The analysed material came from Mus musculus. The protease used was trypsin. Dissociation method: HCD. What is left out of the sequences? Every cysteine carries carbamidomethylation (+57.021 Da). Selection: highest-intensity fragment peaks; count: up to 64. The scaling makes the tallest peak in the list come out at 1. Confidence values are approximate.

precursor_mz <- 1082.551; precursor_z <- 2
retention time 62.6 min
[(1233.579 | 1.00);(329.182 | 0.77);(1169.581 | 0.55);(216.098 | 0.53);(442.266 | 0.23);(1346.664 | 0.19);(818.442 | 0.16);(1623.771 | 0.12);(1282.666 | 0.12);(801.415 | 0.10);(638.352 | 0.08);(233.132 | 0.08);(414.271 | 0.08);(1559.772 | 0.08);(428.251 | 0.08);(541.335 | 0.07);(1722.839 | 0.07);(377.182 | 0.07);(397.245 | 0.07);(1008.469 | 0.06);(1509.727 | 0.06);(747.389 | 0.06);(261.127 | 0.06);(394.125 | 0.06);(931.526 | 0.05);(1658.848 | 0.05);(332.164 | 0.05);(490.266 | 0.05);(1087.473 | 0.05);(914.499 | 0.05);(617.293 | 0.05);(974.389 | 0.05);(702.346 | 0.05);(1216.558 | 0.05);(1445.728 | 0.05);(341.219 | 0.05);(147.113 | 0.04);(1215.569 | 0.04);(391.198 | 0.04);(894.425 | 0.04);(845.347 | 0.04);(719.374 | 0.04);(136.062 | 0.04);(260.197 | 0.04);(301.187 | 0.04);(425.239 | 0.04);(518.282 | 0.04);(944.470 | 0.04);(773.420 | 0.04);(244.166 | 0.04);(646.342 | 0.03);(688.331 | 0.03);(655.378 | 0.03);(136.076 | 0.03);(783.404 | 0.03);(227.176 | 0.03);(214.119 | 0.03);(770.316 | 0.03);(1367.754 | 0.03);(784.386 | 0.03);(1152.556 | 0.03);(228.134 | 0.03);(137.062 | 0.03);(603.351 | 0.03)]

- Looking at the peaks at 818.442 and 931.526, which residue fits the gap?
  Between the peaks lies a gap of 113.084, matching leucine or isoleucine (L/I), for which the residue mass is 113.084.

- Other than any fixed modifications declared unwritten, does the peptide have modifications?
  Yes. Present: oxidation on M12.

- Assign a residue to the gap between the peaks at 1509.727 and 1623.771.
  Peak-to-peak difference 114.044; matches asparagine (N), residue mass 114.043.

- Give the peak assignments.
  147.11  y1
260.20  y2
518.28  y4
646.34  y5
747.39  y6
894.43  y7
1008.47  y8
1233.58  y10
617.29  y10²⁺
1346.66  y11
1509.73  y12
1623.77  y13
1722.84  y14
216.10  b2
329.18  b3
442.27  b4
541.34  b5
655.38  b6
818.44  b7
931.53  b8
944.47  y8-CH4SO
1169.58  y10-CH4SO
1215.57  y10-H2O
1216.56  y10-NH3
1282.67  y11-CH4SO
1445.73  y12-CH4SO
1559.77  y13-CH4SO
1658.85  y14-CH4SO
425.24  b4-NH3
638.35  b6-NH3
801.42  b7-NH3
914.50  b8-NH3
301.19  a3
414.27  a4
214.12  internal-VN
227.18  internal-LI
228.13  internal-NL
341.22  internal-NLI
377.18  internal-VNY
391.20  internal-NYL
490.27  internal-IVNY
136.08  imm(Y)

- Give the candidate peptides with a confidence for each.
  TNLIVNYLPQNM(ox)TQEELK, probability 99%

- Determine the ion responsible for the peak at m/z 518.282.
  The peak at m/z 518.282 is the ion y4, which here means the last 4 residues (EELK), charge 1+.